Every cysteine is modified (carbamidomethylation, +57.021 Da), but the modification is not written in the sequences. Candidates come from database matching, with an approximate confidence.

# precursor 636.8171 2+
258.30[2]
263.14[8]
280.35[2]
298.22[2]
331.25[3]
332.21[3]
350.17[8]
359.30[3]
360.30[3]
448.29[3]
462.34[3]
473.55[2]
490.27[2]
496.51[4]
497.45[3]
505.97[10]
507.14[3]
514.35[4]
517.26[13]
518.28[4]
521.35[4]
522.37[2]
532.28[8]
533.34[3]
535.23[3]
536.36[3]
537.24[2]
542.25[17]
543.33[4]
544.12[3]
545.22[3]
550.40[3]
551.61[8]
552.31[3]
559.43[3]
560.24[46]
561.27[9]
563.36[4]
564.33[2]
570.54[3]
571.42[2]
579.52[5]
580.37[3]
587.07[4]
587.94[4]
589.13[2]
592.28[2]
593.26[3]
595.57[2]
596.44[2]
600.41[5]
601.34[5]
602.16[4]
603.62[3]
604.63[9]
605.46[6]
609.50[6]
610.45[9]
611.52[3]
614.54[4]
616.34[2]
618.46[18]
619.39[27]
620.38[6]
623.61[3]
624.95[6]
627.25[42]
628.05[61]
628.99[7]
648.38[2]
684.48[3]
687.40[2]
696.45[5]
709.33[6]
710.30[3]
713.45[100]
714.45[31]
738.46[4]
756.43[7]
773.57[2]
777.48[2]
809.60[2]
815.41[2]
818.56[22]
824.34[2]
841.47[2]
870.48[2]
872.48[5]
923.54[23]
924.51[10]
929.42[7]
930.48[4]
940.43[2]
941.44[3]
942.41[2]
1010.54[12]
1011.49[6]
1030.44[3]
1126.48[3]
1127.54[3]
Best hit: DM(+15.99)SPIPVNQQK (firm)
Modifications: oxidation on M2
Error: +1.3 ppm
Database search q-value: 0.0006
Order not shown by the fragments: D1-M2, P4-I5
Fragment annotation: y6 = 713.45, p-H2O++ = 628.05, b5 = 560.24, y6 iso1 = 714.45, y8 = 923.54, b5-H2O = 542.25, y4 = 517.26, y9 = 1010.54, y8 iso1 = 924.51, y9++ = 505.97, b5 iso1 = 561.27, b2 = 263.14, b3 = 350.17, b7 = 756.43, y9 iso1 = 1011.49, b7-H2O = 738.46, b5-H2O iso1 = 543.33, y4 iso1 = 518.28, b10 = 1126.48, b10 iso1 = 1127.54, b8 = 870.48, y5 = 616.34

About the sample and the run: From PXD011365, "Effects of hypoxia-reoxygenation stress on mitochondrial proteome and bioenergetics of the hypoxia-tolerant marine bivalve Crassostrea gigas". The sample comes from Magallana gigas. Sample details: material: gill mitochondria; extract: phosphoprotein-enriched mitochondrial proteins. The proteins had been digested by trypsin. Fragments were measured at unit resolution, so match them within 0.5 m/z.